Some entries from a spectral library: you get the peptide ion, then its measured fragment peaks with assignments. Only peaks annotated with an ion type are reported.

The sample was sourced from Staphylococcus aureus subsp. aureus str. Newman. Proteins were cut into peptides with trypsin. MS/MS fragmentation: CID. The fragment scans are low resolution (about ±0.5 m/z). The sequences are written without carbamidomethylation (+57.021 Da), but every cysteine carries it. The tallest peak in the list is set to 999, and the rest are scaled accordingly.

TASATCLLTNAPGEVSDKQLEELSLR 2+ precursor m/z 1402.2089
#1 488.36 / 56 y4+
#2 617.51 / 52 y5+
#3 746.52 / 39 y6+
#4 800.46 / 49 b8-H2O+
#5 859.61 / 37 y7+
#6 901.55 / 24 b9-H2O+
#7 919.57 / 24 b9+
#8 969.55 / 37 y8-H2O+
#9 987.62 / 96 y8+
#10 1015.58 / 28 b10-H2O+
#11 1050.30 / 35 y19++
#12 1086.59 / 73 b11-H2O+
#13 1104.53 / 178 b11+
#14 1115.78 / 332 y9+
#15 1116.72 / 125 y9+ isotope
#16 1230.75 / 39 y10+
#17 1231.69 / 28 y10+ isotope
#18 1316.34 / 86 y24++
#19 1317.87 / 214 y11+
#20 1318.88 / 78 y11+ isotope
#21 1416.80 / 121 y12+
#22 1417.78 / 25 y12+ isotope
#23 1602.97 / 95 y14+
#24 1688.75 / 69 b17+
#25 1699.94 / 999 y15+
#26 1701.01 / 592 y15+ isotope
#27 1752.98 / 36 y16-H2O+
#28 1771.08 / 219 y16+
#29 1772.10 / 207 y16+ isotope
#30 1867.99 / 77 y17-NH3+
#31 1869.07 / 25 y17-NH3+ isotope
#32 1885.07 / 199 y17+
#33 1886.02 / 133 y17+ isotope
#34 1986.09 / 191 y18+
#35 1987.12 / 146 y18+ isotope
Match confidence: 0.99